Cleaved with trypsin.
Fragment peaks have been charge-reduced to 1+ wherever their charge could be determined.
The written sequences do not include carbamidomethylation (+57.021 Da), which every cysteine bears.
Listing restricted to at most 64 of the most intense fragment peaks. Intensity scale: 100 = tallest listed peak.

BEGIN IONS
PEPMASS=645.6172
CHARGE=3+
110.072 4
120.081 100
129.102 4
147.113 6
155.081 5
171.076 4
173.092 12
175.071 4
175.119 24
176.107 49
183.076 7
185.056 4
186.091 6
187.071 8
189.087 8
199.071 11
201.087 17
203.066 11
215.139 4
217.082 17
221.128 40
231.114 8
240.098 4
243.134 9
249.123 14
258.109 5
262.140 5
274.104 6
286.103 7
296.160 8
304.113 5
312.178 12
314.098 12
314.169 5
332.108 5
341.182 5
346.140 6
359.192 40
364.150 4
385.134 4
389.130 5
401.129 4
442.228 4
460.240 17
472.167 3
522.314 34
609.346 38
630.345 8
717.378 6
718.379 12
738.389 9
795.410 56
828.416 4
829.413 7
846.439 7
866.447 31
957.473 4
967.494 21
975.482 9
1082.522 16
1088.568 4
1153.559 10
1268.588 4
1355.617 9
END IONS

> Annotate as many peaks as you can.
imm. F = 120.08, y7 = 795.41, a2 = 221.13, y5 = 609.35, y4 = 522.31, y8 = 866.45, y1 = 175.12, y9 = 967.49, internal TD = 217.08, y10 = 1082.52, b2 = 249.12, internal TA = 173.09, internal DSE-H2O = 314.10, y2 = 312.18, internal DS = 203.07, internal TD-H2O = 199.07, y11 = 1153.56, y6 = 738.39, y13 = 1355.62, internal DA = 187.07, b2-H2O = 231.11, internal TD-CO = 189.09, internal TDS-H2O = 286.10, internal SDA = 274.10, b3-H2O = 346.14, internal SDAD = 389.13, internal AGE = 258.11, internal TDS = 304.11, internal DSE = 332.11, internal TA-H2O = 155.08, internal DS-CO = 175.07, internal DS-H2O = 185.06, y12 = 1268.59, internal AGE-H2O = 240.10, imm. H = 110.07, b3 = 364.15

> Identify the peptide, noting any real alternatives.
FTDSESDADTAGESPIHR - firm

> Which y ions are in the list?
y1, y2, y4, y5, y6, y7, y8, y9, y10, y11, y12 and y13.

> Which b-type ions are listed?
b2 and b3.